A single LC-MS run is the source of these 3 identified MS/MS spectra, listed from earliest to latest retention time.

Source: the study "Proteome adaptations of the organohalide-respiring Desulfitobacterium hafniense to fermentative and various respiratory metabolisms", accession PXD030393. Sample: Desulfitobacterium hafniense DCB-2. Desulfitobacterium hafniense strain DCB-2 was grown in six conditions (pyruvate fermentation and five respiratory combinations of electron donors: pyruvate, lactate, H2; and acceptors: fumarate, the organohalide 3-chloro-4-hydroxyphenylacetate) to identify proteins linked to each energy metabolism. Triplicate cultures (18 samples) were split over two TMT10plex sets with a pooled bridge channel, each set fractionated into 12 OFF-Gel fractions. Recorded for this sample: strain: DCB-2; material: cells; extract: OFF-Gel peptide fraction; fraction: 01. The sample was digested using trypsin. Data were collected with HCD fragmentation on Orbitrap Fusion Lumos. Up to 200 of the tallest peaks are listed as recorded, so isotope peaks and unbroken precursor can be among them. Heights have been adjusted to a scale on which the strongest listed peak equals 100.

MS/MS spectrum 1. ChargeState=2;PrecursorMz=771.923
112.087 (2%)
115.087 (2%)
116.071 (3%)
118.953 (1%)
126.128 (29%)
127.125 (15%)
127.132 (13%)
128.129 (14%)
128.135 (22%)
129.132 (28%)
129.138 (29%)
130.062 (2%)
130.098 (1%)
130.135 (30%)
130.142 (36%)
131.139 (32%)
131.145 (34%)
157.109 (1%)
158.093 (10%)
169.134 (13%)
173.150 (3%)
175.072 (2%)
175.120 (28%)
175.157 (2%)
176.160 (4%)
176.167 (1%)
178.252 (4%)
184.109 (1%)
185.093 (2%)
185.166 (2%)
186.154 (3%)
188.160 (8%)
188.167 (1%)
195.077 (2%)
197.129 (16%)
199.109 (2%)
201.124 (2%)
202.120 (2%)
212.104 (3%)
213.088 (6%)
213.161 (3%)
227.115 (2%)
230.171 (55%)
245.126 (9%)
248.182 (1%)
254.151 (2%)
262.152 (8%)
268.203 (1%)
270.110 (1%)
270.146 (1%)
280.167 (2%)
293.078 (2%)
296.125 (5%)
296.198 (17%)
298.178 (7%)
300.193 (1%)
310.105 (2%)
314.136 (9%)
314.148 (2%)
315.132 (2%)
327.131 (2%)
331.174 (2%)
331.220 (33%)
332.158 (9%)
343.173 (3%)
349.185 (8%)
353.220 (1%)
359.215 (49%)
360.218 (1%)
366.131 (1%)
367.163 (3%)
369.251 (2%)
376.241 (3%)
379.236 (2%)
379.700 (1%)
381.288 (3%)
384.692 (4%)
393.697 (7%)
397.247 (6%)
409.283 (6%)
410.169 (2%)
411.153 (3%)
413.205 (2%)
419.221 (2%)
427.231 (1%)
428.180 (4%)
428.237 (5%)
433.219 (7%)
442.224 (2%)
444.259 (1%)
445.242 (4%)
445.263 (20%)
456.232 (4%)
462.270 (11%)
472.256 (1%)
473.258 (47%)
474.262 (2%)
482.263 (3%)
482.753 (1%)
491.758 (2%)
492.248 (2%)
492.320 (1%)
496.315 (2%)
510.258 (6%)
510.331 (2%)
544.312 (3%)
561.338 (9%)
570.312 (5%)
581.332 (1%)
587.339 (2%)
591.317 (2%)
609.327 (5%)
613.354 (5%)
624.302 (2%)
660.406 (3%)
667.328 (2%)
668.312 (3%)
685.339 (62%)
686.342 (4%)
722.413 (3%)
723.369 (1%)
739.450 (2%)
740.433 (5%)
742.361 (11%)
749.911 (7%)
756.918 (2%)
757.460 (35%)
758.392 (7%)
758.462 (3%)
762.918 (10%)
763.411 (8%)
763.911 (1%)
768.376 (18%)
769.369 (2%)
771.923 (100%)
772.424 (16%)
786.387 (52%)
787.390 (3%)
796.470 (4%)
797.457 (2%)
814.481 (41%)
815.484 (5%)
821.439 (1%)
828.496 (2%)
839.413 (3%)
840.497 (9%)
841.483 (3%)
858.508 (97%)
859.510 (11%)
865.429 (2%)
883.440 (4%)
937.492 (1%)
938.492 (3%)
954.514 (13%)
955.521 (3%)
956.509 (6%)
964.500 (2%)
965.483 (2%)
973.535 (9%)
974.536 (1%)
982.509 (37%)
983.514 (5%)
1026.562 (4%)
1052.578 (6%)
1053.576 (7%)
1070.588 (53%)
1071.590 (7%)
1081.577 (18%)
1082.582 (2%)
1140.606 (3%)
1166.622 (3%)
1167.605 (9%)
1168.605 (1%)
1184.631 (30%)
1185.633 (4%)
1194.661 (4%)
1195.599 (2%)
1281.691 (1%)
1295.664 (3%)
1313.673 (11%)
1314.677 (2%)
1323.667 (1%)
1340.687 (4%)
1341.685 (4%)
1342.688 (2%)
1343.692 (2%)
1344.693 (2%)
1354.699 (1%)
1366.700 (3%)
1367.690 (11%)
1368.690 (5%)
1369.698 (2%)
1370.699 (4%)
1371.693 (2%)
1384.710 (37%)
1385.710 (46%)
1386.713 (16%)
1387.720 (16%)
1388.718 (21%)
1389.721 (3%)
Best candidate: (tmt)-ENPDTPVVLSSR
Chance of being right: 99%
Matched peaks: 771.923: p²⁺, 858.508: y8, 685.339: b4, 230.171: cleaved tag, 1070.588: y10, 786.387: b5, 359.215: b1, 473.258: b2, 982.509: b7, 130.142: tag reporter, 757.460: y7, 131.145: tag reporter, 331.220: a1, 131.139: tag reporter, 1184.631: y11, 130.135: tag reporter, 126.128: tag reporter, 129.138: tag reporter, 129.132: tag reporter, 175.120: y1, 128.135: tag reporter, 445.263: a2, 768.376: b5-H2O, 1081.577: b8, 296.198: PVV internal, 772.424: p²⁺+i, 197.129: PV internal, 127.125: tag reporter, 128.129: tag reporter, 169.134: PV-CO internal, 954.514: a7, 127.132: tag reporter, 462.270: y4, 859.510: y8+i, 158.093: y1-NH3, 762.918: p-H2O²⁺, 1167.605: y11-NH3, 561.338: y5, 314.136: PDT internal, 332.158: y3-NH3, 245.126: y2-NH3, 973.535: y9, 840.497: y8-H2O, 349.185: y3, 262.152: y2, 1071.590: y10+i, 298.178: TPV internal, 758.392: a5, 1053.576: a8, 397.247: TPVV internal, 213.088: PD internal, 956.509: y9-NH3, 510.258: PDTPV internal, 1052.578: y10-H2O, 409.283: PVVL internal, 740.433: y7-NH3, 570.312: b3, 983.514: b7+i, 296.125: PDT-H2O internal, 609.327: PDTPVV internal, 445.242: y4-NH3, 883.440: b6, 456.232: b2-NH3, 686.342: b4+i, 1185.633: y11+i, 1194.661: b9, 428.180: NPDT internal, 1166.622: y11-H2O, 787.390: b5+i, 758.462: y7+i, 660.406: y6, 955.521: a7+i, 212.104: NP internal, 841.483: y8-NH3, 668.312: b4-NH3, 544.312: y5-NH3, 213.161: VL internal, 185.166: VL-CO internal, 496.315: PVVLS internal, 112.087: Imm-R-NH3, 865.429: b6-H2O, 739.450: y7-H2O, 331.174: y3-H2O, 965.483: b7-NH3, 185.093: PD-CO internal, 280.167: TPV-H2O internal, 379.236: y7²⁺, 199.109: TP internal, 413.205: DTPV internal, 201.124: LS internal, 175.072: SS internal, 1082.582: b8+i, 474.262: b2+i, 964.500: b7-H2O, 327.131: NPD internal, 667.328: b4-H2O, 300.193: VLS internal, 444.259: y4-H2O, 1168.605: y11-NH3+i, 157.109: y1-H2O, 1281.691: b10, 184.109: NP-CO internal, 360.218: b1+i, 974.536: y9+i

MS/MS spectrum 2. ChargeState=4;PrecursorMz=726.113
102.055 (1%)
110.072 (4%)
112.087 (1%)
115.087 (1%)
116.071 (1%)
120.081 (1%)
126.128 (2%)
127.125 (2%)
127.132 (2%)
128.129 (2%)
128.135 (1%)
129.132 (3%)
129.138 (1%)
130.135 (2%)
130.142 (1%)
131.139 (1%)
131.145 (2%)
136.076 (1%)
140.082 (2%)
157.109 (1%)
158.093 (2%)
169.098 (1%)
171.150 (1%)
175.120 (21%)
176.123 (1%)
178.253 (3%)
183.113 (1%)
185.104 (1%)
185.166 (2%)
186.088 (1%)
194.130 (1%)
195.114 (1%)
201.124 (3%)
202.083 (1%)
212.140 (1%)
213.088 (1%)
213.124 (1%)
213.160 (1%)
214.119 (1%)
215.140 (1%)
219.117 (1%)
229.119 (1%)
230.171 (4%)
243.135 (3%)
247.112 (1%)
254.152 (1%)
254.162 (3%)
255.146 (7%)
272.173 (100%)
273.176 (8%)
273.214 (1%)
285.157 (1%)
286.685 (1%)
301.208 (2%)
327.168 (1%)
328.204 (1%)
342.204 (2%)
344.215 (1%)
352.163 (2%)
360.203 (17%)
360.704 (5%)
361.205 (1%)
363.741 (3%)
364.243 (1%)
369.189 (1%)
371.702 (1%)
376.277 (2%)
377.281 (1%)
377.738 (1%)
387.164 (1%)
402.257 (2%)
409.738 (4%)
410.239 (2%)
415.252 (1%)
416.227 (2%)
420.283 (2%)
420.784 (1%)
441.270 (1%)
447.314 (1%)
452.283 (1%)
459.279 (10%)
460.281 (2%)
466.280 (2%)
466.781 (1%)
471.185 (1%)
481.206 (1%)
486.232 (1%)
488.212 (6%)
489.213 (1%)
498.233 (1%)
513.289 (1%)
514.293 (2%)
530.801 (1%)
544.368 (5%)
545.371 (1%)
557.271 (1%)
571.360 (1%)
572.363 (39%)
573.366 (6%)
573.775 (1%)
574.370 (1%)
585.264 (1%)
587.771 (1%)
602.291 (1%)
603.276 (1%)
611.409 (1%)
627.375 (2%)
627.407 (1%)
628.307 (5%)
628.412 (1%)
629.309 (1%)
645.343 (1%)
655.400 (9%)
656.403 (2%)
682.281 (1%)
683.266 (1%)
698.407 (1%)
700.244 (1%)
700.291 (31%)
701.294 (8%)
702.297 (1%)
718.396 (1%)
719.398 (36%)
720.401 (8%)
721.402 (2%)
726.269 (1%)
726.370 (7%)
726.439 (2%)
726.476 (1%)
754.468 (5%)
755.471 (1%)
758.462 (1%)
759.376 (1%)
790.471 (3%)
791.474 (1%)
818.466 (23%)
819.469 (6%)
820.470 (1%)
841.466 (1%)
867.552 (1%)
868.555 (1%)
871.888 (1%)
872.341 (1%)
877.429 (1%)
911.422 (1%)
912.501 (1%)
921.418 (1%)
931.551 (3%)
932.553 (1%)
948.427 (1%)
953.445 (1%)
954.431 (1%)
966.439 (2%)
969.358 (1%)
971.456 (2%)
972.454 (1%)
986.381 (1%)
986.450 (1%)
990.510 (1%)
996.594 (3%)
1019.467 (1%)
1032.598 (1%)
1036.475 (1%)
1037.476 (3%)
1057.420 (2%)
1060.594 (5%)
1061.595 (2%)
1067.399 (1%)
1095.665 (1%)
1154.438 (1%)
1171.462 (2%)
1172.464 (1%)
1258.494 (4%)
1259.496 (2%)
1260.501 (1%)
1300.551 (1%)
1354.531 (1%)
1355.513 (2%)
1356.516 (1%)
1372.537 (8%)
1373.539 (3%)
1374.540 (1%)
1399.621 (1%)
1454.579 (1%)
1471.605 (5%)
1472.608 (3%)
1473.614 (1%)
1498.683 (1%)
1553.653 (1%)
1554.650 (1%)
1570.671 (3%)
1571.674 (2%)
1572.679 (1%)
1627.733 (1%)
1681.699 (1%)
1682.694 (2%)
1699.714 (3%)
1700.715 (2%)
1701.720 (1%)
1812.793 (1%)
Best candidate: (tmt)-ATGLM(ox)VIEVVNSNANGDPDRESDPR
Chance of being right: 99%
Matched peaks: 272.173: y2, 572.363: b4, 719.398: b5, 700.291: PDRESD internal, 818.466: b6, 175.120: y1, 459.279: b3, 655.400: b5-CH4SO, 273.176: y2+i, 701.294: PDRESD internal+i, 720.401: b5+i, 255.146: y2-NH3, 819.469: b6+i, 488.212: DRES internal, 573.366: b4+i, 544.368: a4, 1060.594: b8, 754.468: b6-CH4SO, 230.171: cleaved tag, 254.162: y2-H2O, 243.135: IE internal, 931.551: b7, 790.471: a6, 201.124: EV-CO internal, 996.594: b8-CH4SO, 129.132: tag reporter, 158.093: y1-NH3, 185.166: VI-CO internal, 128.129: tag reporter, 127.132: tag reporter, 1061.595: b8+i, 126.128: tag reporter, 301.208: b1, 656.403: b5-CH4SO+i, 402.257: b2, 130.135: tag reporter, 460.281: b3+i, 971.456: y8, 721.402: b5+2i, 127.125: tag reporter, 342.204: VIE internal, 131.145: tag reporter, 129.138: tag reporter, 867.552: b7-CH4SO, 202.083: NS internal, 954.431: y8-NH3, 128.135: tag reporter, 130.142: tag reporter, 755.471: b6-CH4SO+i, 131.139: tag reporter, 213.088: DP internal, 229.119: EV internal, 186.088: NA internal, 820.470: b6+2i, 213.160: VI internal, 219.117: M(ox)V-CO internal, 702.297: PDRESD internal+2i, 176.123: y1+i, 112.087: Imm-R-NH3, 157.109: y1-H2O, 759.376: y6, 489.213: DRES internal+i, 214.119: VN internal, 585.264: y5-H2O, 932.553: b7+i, 603.276: y5, 215.140: IE-CO internal, 545.371: a4+i, 387.164: NSNA internal, 273.214: a1, 369.189: y3-H2O, 791.474: a6+i, 1095.665: b9-CH4SO, 953.445: y8-H2O, 574.370: b4+2i, 498.233: PDRE internal, 102.055: Imm-E, 441.270: b3-H2O, 486.232: y8²⁺, 868.555: b7-CH4SO+i, 921.418: y17²⁺, 972.454: y8+i, 1032.598: a8, 871.888: y16²⁺, 247.112: M(ox)V internal

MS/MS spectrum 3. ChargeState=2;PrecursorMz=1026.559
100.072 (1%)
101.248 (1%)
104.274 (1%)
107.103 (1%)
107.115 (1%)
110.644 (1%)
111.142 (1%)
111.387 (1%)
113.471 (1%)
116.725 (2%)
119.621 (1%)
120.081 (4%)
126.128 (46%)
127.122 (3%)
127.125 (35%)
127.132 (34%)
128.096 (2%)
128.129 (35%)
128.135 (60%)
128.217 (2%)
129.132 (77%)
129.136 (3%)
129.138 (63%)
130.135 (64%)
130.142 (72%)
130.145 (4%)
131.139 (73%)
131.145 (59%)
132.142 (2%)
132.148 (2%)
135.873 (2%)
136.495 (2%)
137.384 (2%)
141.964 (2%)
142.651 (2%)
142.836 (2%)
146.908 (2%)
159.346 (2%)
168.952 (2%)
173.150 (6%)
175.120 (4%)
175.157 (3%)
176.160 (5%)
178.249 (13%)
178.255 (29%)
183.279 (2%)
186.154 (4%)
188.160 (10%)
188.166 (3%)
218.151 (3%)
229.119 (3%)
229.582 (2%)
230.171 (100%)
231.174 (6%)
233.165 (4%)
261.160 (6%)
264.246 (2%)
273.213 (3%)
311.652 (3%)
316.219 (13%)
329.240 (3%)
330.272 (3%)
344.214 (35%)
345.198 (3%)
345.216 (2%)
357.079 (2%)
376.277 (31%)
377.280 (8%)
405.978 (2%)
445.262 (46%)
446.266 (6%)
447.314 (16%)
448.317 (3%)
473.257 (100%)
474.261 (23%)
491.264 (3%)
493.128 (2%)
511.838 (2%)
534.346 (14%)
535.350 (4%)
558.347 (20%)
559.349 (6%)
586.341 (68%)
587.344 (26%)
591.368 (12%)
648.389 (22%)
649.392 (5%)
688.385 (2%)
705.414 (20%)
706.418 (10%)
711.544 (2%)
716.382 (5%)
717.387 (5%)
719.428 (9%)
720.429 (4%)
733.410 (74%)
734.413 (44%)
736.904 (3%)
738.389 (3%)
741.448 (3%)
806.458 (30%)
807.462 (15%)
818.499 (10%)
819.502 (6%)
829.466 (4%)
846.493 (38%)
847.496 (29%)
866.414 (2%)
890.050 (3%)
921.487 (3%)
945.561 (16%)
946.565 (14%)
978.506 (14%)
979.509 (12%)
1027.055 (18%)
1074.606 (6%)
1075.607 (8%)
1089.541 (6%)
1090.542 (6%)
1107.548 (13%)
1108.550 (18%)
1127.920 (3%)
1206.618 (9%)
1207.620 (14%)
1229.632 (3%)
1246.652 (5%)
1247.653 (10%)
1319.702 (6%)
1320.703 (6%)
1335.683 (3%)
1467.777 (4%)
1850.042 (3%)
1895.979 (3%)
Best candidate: (tmt)-NELFLVEGDSAGGSAK(tmt)
Chance of being right: 99%
Matched peaks: 473.257: b2, 230.171: cleaved tag, 129.132: tag reporter, 733.410: b4, 131.139: tag reporter, 130.142: tag reporter, 586.341: b3, 130.135: tag reporter, 129.138: tag reporter, 128.135: tag reporter, 131.145: tag reporter, 126.128: tag reporter, 445.262: a2, 734.413: b4+i, 846.493: b5, 344.214: b1, 128.129: tag reporter, 127.125: tag reporter, 127.132: tag reporter, 376.277: y1, 806.458: y7, 847.496: b5+i, 587.344: b3+i, 474.261: b2+i, 648.389: y5, 558.347: a3, 705.414: a4, 1108.550: y10+i, 945.561: b6, 447.314: y2, 807.462: y7+i, 978.506: y9, 946.565: b6+i, 534.346: y3, 1107.548: y10, 316.219: a1, 591.368: y4, 979.509: y9+i, 818.499: a5, 706.418: a4+i, 719.428: y6, 1206.618: y11, 377.280: y1+i, 261.160: LF internal, 1320.703: y12+i, 1090.542: y10-H2O+i, 559.349: a3+i, 446.266: a2+i, 819.502: a5+i, 231.174: cleaved tag+i, 1089.541: y10-H2O, 1074.606: b7, 1319.702: y12, 716.382: b4-NH3, 1246.652: b9, 649.392: y5+i, 535.350: y3+i, 720.429: y6+i, 120.081: Imm-F, 233.165: LF-CO internal, 130.145: tag reporter, 829.466: b5-NH3, 229.119: VE internal, 448.317: y2+i, 921.487: y8, 127.122: tag reporter, 129.136: tag reporter, 1229.632: b9-NH3, 132.142: tag reporter+i, 345.216: b1+i, 132.148: tag reporter+i